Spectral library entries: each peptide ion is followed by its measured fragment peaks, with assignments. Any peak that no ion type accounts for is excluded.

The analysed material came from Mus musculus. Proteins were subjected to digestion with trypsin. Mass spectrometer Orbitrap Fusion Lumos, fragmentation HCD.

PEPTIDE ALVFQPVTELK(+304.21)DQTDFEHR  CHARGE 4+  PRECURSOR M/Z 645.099
101.071 14 imm Q
120.081 71 imm F
157.134 96 a2
169.134 51 internal-PV-CO
175.119 31 y1
185.129 100 b2
197.129 29 internal-PV
219.150 27 internal-VF-CO
247.145 20 internal-VF
276.135 38 internal-FQ
284.197 42 b3
298.176 14 internal-PVT
305.215 17 tag ion
312.178 42 y2
427.218 13 internal-PVTE
588.290 44 y4
673.689 15 y14+++
703.318 21 y5
740.381 42 y9++
796.924 39 y10++
804.366 36 y6
861.445 20 y11++
911.968 63 y12++
915.395 13 y7-NH3
932.422 32 y7
961.503 12 y13++
962.002 17 y13++ 13C
1010.029 64 y14++
1047.451 34 y8
Probability correct: 0.99

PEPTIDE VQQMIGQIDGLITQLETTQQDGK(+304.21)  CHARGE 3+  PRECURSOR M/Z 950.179
101.071 13 imm Q
228.135 40 b2
230.114 26 internal-TQ
243.135 11 internal-LE
257.125 10 internal-QQ
286.139 11 internal-IDG
305.214 13 tag ion
339.166 13 b3-NH3
356.193 47 b3
373.191 13 internal-QMI
451.321 32 y1
482.263 11 y6-NH3++
487.234 27 b4
508.343 100 y2
623.370 72 y3
733.417 12 y4-H2O
734.402 22 y4-NH3
751.429 49 y4
862.464 16 y5-NH3
879.487 20 y5
980.534 24 y6
1081.586 26 y7
1210.626 15 y8
Probability correct: 0.99

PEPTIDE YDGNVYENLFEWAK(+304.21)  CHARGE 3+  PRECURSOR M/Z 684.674
120.081 53 imm F
136.076 20 imm Y
159.092 92 imm W
277.118 10 internal-FE
287.099 7 internal-DGN
293.114 5 internal-YE
305.214 7 tag ion
346.209 13 y3-NH3++
407.157 6 internal-YEN
450.163 7 b4
451.320 100 y1
520.240 6 internal-YENL
522.357 98 y2
532.206 5 b5-NH3
549.230 8 b5
708.437 35 y3
819.467 6 y4-H2O
837.479 12 y4
955.376 6 b8
984.548 6 y5
1051.438 6 b9-NH3
1068.465 6 b9
Probability correct: 0.99

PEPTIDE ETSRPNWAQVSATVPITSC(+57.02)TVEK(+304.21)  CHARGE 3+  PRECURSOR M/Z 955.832
305.214 39 tag ion
312.193 20 internal-PIT
451.321 100 y1
474.235 18 b4
535.755 40 b9++
580.362 70 y2
585.291 19 b10++
679.432 37 y3
780.481 27 y4
942.448 41 b8
1027.546 21 y6
1070.500 78 b9
1128.585 31 y7
1338.724 50 y9
1499.756 36 a14
1527.759 24 b14
Probability correct: 0.99